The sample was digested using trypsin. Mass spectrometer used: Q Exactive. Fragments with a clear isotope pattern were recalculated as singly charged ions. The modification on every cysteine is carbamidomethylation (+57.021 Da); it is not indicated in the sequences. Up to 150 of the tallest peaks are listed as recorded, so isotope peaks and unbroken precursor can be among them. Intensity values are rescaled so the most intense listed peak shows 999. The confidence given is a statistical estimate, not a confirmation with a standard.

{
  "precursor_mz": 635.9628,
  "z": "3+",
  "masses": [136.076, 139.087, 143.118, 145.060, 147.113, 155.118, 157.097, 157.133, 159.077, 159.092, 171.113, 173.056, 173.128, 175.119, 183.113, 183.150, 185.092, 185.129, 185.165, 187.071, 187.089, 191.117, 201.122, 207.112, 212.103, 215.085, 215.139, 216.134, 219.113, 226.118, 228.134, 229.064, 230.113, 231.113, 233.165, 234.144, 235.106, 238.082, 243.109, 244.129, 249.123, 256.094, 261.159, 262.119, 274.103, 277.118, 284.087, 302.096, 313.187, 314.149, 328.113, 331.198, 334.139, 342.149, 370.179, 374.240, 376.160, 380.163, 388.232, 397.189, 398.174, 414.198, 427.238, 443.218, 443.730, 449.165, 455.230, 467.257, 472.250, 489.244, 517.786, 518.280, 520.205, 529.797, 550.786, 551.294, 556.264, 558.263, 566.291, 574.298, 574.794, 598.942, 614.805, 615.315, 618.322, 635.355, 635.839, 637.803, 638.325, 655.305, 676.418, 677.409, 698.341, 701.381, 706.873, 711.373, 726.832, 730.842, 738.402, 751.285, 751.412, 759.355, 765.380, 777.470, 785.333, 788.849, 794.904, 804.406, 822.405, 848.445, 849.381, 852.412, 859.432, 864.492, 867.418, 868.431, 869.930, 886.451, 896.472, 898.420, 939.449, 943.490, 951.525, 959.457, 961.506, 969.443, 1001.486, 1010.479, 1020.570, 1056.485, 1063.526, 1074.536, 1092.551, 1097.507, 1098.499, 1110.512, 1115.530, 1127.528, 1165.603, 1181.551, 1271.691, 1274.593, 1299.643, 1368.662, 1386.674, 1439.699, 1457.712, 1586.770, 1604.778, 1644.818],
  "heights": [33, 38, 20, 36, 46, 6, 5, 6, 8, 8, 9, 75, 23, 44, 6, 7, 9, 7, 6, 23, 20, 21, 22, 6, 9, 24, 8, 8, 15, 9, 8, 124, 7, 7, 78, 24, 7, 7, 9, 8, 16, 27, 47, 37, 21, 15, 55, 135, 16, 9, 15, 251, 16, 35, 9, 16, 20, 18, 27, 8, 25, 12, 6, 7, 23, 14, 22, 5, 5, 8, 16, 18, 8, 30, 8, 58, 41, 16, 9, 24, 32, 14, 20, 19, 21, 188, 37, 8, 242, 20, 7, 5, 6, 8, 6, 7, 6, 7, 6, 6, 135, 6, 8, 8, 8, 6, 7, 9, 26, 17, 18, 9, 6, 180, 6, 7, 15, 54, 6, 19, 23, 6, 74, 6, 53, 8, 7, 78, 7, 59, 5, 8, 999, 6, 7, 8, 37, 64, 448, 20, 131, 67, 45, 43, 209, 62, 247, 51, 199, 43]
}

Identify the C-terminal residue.
Lysine [K].

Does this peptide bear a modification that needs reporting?
No modifications to list.

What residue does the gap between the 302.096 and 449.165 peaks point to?
For a gap of 147.069, the match is phenylalanine (F), with residue mass 147.068.

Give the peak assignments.
147.113 -> y(1), 234.144 -> y(2), 331.198 -> y(3), 886.451 -> y(7), 443.730 -> y(7)++, 1001.486 -> y(8), 1115.530 -> y(9), 558.263 -> y(9)++, 614.805 -> y(10)++, 1299.643 -> y(11), 1386.674 -> y(12), 1457.712 -> y(13), 1604.778 -> y(14), 867.418 -> y(15)++, 173.056 -> b(2), 302.096 -> b(3), 449.165 -> b(4), 520.205 -> b(5), 216.134 -> y(2)-H2O, 313.187 -> y(3)-H2O, 157.097 -> y(3)-H2O++, 1097.507 -> y(9)-H2O, 1098.499 -> y(9)-NH3, 1368.662 -> y(12)-H2O, 1439.699 -> y(13)-H2O, 1586.770 -> y(14)-H2O, 284.087 -> b(3)-H2O, 145.060 -> a(2), 274.103 -> a(3), 212.103 -> internal ASA-H2O, 230.113 -> internal ASA, 334.139 -> internal GEF, 414.198 -> internal AIND, 556.264 -> internal DHRF

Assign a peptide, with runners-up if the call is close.
DGEFASAINDHRFDPSK, confident

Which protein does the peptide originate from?
Phytanoyl-CoA dioxygenase (NEMVEDRAFT_v1g238707, A7RJA0), residues 220 to 236.